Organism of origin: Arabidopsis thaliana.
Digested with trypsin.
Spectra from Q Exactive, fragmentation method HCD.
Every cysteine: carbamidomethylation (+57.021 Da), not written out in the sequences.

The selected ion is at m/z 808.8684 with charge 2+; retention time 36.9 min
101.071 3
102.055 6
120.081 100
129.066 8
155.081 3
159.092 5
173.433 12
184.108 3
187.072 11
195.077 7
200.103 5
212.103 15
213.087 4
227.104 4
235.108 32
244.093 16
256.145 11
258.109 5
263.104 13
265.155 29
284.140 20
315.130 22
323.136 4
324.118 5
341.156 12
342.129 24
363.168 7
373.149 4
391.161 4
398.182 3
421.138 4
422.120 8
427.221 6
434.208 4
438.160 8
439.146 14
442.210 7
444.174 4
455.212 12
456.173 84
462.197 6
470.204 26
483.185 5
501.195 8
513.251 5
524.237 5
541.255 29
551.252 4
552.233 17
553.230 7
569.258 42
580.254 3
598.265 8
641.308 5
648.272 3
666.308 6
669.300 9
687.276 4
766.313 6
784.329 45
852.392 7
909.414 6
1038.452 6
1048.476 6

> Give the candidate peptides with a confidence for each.
1. NPEDIPWGEAGADFV | almost certain, 99%

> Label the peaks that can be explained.
imm(F) 120.081, b4 456.173, b5 569.258, int. DF-CO 235.108, y2 265.155, int. PWGE 470.204, int. PED 342.129, int. GEAG 315.130, int. PW 284.140, b5-NH3 552.233, int. GAD 244.093, b2 212.103, b4-NH3 439.146, int. DF 263.104, int. PEDI 455.212, int. GE 187.072, int. PW-CO 256.145, int. AG 129.066, b4-H2O 438.160, int. PWGEAG 598.265, b7 852.392, b2-NH3 195.077, imm(E) 102.055, b8 909.414, b6 666.308, y10 1048.476, b9 1038.452, imm(W) 159.092, int. GEA 258.109, int. AGA 200.103, b3-NH3 324.118, int. PE 227.104, int. GADF 391.161, b5-H2O 551.252, b3-H2O 323.136, int. WGE 373.149, a2 184.108, int. AG-CO 101.071

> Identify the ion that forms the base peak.
It is imm(F) at m/z 120.081: the immonium ion of phenylalanine.